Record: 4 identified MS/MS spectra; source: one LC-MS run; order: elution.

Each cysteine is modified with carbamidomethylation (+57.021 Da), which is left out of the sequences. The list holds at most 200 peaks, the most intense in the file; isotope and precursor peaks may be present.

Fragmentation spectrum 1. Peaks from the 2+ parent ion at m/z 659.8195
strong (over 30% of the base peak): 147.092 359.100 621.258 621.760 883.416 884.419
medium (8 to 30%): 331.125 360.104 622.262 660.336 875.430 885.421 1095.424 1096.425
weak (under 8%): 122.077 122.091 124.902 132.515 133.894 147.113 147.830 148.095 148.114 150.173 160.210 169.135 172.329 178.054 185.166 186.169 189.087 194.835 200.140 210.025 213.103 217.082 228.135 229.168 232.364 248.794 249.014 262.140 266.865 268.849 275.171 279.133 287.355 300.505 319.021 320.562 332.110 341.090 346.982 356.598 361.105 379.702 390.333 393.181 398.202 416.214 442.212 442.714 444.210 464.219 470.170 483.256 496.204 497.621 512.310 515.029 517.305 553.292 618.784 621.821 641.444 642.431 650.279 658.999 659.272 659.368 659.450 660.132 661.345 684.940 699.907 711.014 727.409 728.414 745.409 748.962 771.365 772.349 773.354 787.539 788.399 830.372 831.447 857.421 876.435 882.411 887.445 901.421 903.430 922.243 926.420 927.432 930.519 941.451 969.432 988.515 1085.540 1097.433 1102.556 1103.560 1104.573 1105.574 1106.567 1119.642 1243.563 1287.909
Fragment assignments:
y1 +K 147.113
y2 +D 262.140
y3 +M 393.181
y4 +A 464.219
y7 +QPV 788.399
y8 +S 875.430
y9 +I 988.515
y10 +N 1102.556
b2 +SE 217.082
b3 +N 331.125
b4 +I 444.210
y7-NH3 771.365
y8-H2O 857.421
y10-NH3 1085.540
a2 189.087
a4 416.214
y1 13C 148.114
y8 13C 876.435
y10 13C 1103.560
y10 13C2 1104.573
Top candidate: SENISQPVAMDK (confidence 0.90)
Chemical formula: C54H91N15O21S
Cleavages seen: 8 of 11
Protein's organism: Dehalococcoides mccartyi
Measured neutral mass: 1317.624 Da

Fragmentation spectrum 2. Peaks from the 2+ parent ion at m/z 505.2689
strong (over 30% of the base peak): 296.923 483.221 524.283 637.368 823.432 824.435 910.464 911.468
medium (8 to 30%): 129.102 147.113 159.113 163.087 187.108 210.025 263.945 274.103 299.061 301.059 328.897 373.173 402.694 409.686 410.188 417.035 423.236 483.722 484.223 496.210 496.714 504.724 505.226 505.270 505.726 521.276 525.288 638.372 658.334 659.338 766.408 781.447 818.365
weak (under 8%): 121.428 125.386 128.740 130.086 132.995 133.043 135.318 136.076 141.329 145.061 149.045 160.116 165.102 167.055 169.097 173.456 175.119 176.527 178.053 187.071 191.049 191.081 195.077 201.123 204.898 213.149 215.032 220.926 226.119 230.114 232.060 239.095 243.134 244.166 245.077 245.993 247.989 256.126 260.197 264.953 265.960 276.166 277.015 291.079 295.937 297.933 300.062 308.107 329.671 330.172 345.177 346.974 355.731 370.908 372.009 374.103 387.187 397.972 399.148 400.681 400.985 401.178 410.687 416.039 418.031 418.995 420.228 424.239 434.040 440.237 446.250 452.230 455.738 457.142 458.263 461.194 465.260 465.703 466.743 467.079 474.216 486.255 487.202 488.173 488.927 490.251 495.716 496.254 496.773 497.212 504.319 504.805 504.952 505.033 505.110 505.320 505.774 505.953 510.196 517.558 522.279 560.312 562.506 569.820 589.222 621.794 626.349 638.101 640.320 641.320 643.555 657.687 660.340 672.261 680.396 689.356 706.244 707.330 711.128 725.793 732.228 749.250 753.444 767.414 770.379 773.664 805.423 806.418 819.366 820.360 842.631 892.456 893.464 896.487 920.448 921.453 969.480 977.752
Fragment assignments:
y1 +R 175.119
y2 +T 276.166
y3 +F 423.236
y4 +T 524.283
y5 +I 637.368
y6 +E 766.408
y7 +G 823.432
y8 +S 910.464
y8 2+ 455.738
b2 +VS 187.108
b4 +GE 373.173
b5 +I 486.255
y7-H2O 805.423
y8-H2O 892.456
b2-H2O 169.097
b3-H2O 226.119
a2 159.113
a4 345.177
a5 458.263
prec 2+ 505.270
SG internal 145.061
GE internal 187.071
EI internal 243.134
SGE internal 274.103
SGEI internal 387.187
a2 13C 160.116
y3 13C 424.239
prec 2+ 13C 505.774
y4 13C 525.288
y5 13C 638.372
y6 13C 767.414
y7 13C 824.435
y8-H2O 13C 893.464
y8 13C 911.468
Top candidate: VSGEITFTR (confidence 0.99)
Chemical formula: C44H72N12O15
Cleavages seen: 8 of 8
Protein's organism: Dehalococcoides mccartyi
Measured neutral mass: 1008.523 Da

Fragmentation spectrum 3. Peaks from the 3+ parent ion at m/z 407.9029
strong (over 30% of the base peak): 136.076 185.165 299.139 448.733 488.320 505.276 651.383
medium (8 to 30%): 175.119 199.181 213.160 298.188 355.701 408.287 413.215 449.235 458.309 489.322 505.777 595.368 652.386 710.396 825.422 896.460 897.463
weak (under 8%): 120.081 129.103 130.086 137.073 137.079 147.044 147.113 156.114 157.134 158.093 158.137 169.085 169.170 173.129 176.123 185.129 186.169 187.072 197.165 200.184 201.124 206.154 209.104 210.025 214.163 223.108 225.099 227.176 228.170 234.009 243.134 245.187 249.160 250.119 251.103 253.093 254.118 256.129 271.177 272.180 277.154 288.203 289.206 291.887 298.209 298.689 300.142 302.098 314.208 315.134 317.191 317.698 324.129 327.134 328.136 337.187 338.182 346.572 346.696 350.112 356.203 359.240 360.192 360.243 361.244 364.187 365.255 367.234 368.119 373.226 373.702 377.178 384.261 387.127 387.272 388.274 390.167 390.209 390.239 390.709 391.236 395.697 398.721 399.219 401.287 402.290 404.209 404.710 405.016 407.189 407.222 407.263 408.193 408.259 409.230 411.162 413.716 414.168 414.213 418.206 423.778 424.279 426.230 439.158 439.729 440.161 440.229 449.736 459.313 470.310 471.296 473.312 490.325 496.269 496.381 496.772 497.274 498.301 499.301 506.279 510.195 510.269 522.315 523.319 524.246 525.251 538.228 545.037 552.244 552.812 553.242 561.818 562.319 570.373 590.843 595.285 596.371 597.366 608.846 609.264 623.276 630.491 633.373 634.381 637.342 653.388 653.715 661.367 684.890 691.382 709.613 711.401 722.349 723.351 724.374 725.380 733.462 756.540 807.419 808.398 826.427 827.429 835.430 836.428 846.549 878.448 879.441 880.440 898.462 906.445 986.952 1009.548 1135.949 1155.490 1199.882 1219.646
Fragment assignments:
y1 +R 175.119
y2 +L 288.203
y3 +V 387.272
y4 +A 458.309
y5 +H 595.368
y5 2+ 298.188
y6 +D 710.396
y6 2+ 355.701
y7 +D 825.422
y7 2+ 413.215
y8 +A 896.460
y8 2+ 448.733
y9 +I 1009.548
y9 2+ 505.276
y9 3+ 337.187
y10 2+ +L 561.818
b2 +VL 213.160
b8 835.430
y1-NH3 158.093
y2-NH3 271.177
y6-H2O 2+ 346.696
y7-H2O 807.419
y7-NH3 808.398
y7-H2O 2+ 404.209
y8-H2O 878.448
y8-H2O 2+ 439.729
y9-H2O 2+ 496.269
y10-H2O 2+ 552.812
a2 185.165
IA-CO internal 157.134
IA internal 185.129
AD internal 187.072
LI-CO internal 199.181
HA internal 209.104
DH-CO internal 225.099
LI internal 227.176
DH internal 253.093
ADD internal 302.098
DHA internal 324.129
DDH internal 368.119
ADDH internal 439.158
IA-CO internal 13C 158.137
y1 13C 176.123
a2 13C 186.169
LI-CO internal 13C 200.184
b2 13C 214.163
y2-NH3 13C 272.180
y2 13C 289.206
y5 2+ 13C 298.689
y6 2+ 13C 356.203
y3 13C 388.274
y7-H2O 2+ 13C 404.710
y7 2+ 13C 413.716
ADDH internal 13C 440.161
y8-H2O 2+ 13C 440.229
y8 2+ 13C 449.235
y8 2+ 13C2 449.736
y4 13C 459.313
y9-H2O 2+ 13C 496.772
y9-H2O 2+ 13C2 497.274
y9 2+ 13C 505.777
y9 2+ 13C2 506.279
y10 2+ 13C 562.319
y5 13C 596.371
y6 13C 711.401
y7 13C 826.427
y7 13C2 827.429
b8 13C 836.428
y8 13C 897.463
y8 13C2 898.462
Top candidate: VLIADDHAVLR (confidence 0.99)
Chemical formula: C54H92N16O16
Cleavages seen: 10 of 10
Protein's organism: Dehalococcoides mccartyi
Measured neutral mass: 1220.687 Da

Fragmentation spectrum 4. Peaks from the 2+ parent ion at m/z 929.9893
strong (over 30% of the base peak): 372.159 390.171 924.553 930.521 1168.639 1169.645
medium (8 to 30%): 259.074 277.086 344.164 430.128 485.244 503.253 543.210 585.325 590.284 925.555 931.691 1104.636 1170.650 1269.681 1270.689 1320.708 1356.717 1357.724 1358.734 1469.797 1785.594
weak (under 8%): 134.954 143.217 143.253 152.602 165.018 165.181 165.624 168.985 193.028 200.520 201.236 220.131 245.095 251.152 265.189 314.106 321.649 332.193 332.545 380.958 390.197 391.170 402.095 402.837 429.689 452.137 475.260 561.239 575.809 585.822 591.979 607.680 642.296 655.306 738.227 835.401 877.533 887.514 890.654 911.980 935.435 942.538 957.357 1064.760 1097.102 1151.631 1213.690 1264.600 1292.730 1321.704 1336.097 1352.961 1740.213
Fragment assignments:
y9 924.553
y11 +PM(+15.99) 1168.639
y12 +T 1269.681
y13 +S 1356.717
y14 +L 1469.797
b2 +EM(+15.99) 277.086
b3 +I 390.171
b4 +L 503.253
b5 +S 590.284
b8 +TPM(+15.99) 935.435
y11-CH4SO 1104.636
y11-NH3 1151.631
y11-H2O 2+ 575.809
b2-H2O 259.074
b3-H2O 372.159
b4-H2O 485.244
a4 475.260
PM(+15.99) internal 245.095
b3 13C 391.170
y9 13C 925.555
y11 13C 1169.645
y11 13C2 1170.650
y12 13C 1270.689
y13 13C 1357.724
y13 13C2 1358.734
Top candidate: EM(+15.99)ILSTPM(+15.99)PPGLATQIK (confidence 0.90)
Chemical formula: C81H139N19O26S2
Cleavages seen: 6 of 16
Protein's organism: Dehalococcoides mccartyi
Measured neutral mass: 1857.964 Da

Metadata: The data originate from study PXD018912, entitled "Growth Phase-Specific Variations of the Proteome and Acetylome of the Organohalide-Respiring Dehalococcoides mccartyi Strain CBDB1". Taxon: Dehalococcoides mccartyi CBDB1. Experimental condition: strain: CBDB1; material: cells; medium: carbonate-buffered synthetic medium with acetate, hydrogen and 1,2,3-trichlorobenzene. Enzyme used for proteolysis: trypsin.